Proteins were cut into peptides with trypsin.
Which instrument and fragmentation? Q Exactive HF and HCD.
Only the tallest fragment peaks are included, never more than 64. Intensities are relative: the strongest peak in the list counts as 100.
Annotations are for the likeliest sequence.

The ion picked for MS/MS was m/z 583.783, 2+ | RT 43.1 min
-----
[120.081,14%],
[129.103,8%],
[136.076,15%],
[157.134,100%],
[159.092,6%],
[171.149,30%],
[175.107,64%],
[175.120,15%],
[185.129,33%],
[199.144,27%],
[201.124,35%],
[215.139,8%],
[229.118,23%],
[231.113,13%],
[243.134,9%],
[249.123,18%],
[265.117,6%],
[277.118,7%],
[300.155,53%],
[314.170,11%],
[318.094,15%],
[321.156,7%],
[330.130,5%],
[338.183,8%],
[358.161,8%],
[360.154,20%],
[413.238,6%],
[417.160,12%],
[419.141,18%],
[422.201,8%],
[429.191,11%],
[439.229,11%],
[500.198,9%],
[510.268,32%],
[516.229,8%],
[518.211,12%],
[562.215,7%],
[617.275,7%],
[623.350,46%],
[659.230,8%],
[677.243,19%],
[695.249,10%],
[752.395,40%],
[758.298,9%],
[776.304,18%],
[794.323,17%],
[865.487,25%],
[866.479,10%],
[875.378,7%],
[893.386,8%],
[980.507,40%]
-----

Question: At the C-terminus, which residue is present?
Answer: Residue: glycine (G).

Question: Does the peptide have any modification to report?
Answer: No reportable modification.

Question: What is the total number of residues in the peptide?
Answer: It has 11 residues.

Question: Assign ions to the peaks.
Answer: y2 = 175.107 | b3-H2O = 360.154 | b6-H2O = 677.243 | b7-H2O = 776.304 | a2 = 249.123 | int(TSDD) = 419.141 | b7 = 794.323 | int(SDD) = 318.094 | imm(F) = 120.081 | int(SDDV) = 417.160 | int(DVV) = 314.170 | b6 = 695.249 | b8 = 893.386 | b5-H2O = 562.215 | b8-H2O = 875.378 | b2 = 277.118 | int(DVVV) = 413.238 | int(DDV) = 330.130

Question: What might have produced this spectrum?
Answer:
#1 EFTSDDVVVVG - 99%

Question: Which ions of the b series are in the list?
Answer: b2, b6, b7 and b8.